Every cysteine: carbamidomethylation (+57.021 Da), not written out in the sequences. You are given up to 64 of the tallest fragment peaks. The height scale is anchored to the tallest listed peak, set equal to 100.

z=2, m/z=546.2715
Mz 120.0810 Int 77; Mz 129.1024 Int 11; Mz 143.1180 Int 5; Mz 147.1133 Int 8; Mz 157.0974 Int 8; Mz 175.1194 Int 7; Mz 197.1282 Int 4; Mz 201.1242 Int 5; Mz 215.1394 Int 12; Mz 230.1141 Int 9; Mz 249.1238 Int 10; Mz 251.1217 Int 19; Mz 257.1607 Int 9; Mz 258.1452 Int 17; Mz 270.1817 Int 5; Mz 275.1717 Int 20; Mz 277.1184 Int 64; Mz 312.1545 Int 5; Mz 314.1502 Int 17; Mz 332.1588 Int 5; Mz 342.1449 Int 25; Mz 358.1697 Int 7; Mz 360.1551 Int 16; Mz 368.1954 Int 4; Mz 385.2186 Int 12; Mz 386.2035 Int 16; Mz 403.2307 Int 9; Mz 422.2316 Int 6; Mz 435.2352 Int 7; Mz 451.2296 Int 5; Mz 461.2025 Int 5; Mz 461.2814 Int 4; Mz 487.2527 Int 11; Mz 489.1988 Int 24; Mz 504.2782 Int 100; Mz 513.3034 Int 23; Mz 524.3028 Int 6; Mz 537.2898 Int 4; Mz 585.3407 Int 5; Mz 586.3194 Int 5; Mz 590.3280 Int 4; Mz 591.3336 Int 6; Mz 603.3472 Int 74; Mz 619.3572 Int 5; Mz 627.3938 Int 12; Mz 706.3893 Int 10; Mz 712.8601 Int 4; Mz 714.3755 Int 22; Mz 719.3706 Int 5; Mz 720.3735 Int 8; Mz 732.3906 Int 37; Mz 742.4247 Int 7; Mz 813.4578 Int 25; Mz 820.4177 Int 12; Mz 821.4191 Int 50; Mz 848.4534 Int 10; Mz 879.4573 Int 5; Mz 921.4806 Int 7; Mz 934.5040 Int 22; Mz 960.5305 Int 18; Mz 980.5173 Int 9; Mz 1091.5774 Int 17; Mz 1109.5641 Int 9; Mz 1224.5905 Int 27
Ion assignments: 147.1133 = y1+ +K | 275.1717 = y2+ +Q | 403.2307 = y3+ +Q | 504.2782 = y4+ +T | 603.3472 = y5+ +V | 732.3906 = y6+ +E | 879.4573 = y7+ +F | 360.1551 = b3+ +[-17.0265]-QTF | 489.1988 = b4+ +E | 129.1024 = y1-H2O+ | 257.1607 = y2-H2O+ | 258.1452 = y2-NH3+ | 385.2186 = y3-H2O+ | 386.2035 = y3-NH3+ | 487.2527 = y4-NH3+ | 585.3407 = y5-H2O+ | 586.3194 = y5-NH3+ | 714.3755 = y6-H2O+ | 342.1449 = b3-H2O+ | 332.1588 = a3+ | 461.2025 = a4+ | 201.1242 = internal VT | 230.1141 = internal TQ | 249.1238 = internal TF | 277.1184 = internal FE | 358.1697 = internal TQQ | 120.0810 = Imm-F
Call: [-17.0265]-QTFEVTQQK
Confidence: near certain, 99%
PTMs: cyclisation to pyroglutamate on the N-terminus
Elemental formula: C48H74N12O17
Precursor error: -1.0 ppm
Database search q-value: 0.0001
Precursor neutral mass: 1090.528 Da
Residues whose order the peaks leave open: Q1-T2

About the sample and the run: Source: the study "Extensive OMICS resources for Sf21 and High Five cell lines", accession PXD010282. Species listed for the study: Spodoptera frugiperda and Trichoplusia ni. Recorded for this sample: strain: High Five; material: cells; extract: tryptic peptides, high pH reversed-phase prefractionated; method: MaxQuant Andromeda peak list, HCD FTMS. Digestion of the proteins employed trypsin. Fragment m/z values are singly charged equivalents where a charge could be assigned, and as recorded otherwise.